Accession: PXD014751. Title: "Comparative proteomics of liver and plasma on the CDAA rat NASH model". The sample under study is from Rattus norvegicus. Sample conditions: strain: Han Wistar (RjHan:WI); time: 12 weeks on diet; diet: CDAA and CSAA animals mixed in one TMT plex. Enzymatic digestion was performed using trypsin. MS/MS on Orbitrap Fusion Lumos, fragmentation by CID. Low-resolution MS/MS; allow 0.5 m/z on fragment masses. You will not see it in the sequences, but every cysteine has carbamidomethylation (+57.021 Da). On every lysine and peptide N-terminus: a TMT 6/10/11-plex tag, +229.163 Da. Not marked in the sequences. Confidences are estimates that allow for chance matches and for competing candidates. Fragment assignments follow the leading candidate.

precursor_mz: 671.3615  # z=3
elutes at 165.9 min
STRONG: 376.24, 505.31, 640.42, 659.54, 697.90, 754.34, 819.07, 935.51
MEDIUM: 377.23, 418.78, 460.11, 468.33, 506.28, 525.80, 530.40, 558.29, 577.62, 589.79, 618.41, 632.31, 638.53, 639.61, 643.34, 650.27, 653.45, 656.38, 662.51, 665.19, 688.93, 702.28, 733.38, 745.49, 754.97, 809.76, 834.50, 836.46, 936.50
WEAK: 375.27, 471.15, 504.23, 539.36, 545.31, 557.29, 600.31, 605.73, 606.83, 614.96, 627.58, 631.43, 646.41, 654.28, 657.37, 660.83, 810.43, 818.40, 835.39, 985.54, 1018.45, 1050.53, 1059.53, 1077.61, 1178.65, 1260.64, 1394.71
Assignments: 376.24 = y1; 505.31 = y2; 618.41 = y3; 733.38 = y4; 834.50 = y5; 1077.61 = y7; 539.36 = y7++; 545.31 = b3; 836.46 = b5; 935.51 = b6; 468.33 = b6++; 1050.53 = b7; 525.80 = b7++; 1178.65 = b8; 589.79 = b8++; 640.42 = b9++; 1394.71 = b10; 697.90 = b10++; 754.34 = b11++; 819.07 = b12++; 600.31 = y3-H2O; 1059.53 = y7-H2O; 530.40 = y7-H2O++; 656.38 = b4-NH3; 631.43 = b9-H2O++; 688.93 = b10-H2O++; 745.49 = b11-H2O++; 506.28 = y2 isotope; 835.39 = y5 isotope; 936.50 = b6 isotope
Match: FPAQYVDQTDLEK
Est. probability: 99%
Other candidates: none close
Mods: only the fixed ones; Formula: C86[13C]8H144N18[15N]2O28; Error: -2.1 ppm; Bonds covered: 9 of 12; Source protein: Hydroxymethylglutaryl-CoA synthase, mitochondrial (Hmgcs2, P22791); Protein positions: 63-75; Species: Rattus norvegicus; Neutral mass: 2011.063 Da; Peptide ends: one end was not made by the enzyme; Order not shown by the fragments: F1-A3, Q4-Y5